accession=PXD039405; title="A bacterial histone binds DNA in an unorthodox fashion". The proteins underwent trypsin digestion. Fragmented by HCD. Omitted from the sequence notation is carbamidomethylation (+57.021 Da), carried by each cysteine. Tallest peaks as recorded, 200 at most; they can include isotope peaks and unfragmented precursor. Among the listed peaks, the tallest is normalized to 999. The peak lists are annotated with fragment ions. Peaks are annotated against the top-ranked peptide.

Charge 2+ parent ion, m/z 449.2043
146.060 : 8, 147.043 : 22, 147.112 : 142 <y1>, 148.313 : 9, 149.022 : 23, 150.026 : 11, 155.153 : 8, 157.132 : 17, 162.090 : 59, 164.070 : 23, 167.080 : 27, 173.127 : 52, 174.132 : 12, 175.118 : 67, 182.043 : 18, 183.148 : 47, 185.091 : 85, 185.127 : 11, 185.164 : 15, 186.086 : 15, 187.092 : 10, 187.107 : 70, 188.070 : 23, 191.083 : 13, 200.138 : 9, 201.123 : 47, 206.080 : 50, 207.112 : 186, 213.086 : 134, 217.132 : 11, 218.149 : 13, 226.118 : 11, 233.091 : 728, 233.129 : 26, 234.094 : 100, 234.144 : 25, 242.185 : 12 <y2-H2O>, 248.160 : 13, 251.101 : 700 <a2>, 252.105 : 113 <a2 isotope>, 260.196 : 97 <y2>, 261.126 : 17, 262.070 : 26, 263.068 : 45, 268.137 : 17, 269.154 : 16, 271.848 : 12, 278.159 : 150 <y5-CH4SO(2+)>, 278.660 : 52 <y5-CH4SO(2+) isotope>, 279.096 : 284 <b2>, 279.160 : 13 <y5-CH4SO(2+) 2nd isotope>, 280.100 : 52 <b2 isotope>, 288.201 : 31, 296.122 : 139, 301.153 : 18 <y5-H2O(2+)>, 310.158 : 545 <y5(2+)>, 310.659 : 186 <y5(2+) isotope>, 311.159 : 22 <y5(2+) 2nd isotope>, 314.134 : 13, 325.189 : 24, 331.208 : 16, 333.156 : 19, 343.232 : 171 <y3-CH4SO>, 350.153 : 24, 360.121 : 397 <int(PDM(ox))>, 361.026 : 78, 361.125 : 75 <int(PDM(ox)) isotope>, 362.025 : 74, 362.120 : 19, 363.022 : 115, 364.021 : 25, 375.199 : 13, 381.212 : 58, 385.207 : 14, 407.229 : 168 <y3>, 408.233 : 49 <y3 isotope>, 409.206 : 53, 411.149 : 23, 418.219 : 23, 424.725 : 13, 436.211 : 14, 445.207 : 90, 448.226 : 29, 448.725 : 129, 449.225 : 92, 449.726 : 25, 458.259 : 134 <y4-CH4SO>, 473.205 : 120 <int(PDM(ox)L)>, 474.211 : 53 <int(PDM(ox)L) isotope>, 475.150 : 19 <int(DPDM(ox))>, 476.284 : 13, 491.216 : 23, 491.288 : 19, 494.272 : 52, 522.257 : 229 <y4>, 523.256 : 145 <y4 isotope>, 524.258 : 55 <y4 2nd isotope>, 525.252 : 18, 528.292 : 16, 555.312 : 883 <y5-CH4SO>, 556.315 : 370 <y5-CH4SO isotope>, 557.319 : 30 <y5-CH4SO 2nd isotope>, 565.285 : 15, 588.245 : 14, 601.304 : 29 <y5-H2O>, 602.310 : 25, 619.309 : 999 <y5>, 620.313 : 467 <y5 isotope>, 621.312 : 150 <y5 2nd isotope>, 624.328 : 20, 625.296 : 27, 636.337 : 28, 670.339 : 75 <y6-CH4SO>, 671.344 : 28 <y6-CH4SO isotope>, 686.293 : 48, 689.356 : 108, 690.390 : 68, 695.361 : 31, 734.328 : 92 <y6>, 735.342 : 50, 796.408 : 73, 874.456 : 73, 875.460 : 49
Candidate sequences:
1) YDPDM(ox)LK - very strong
Modified residues: oxidation on M5; Formula: C39H60N8O14S; Mass error: -1.0 ppm; Share of listed intensity explained: 64%; Bond coverage: 6 of 6; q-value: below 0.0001; Measured neutral mass: 896.394 Da; Order taken from the database: none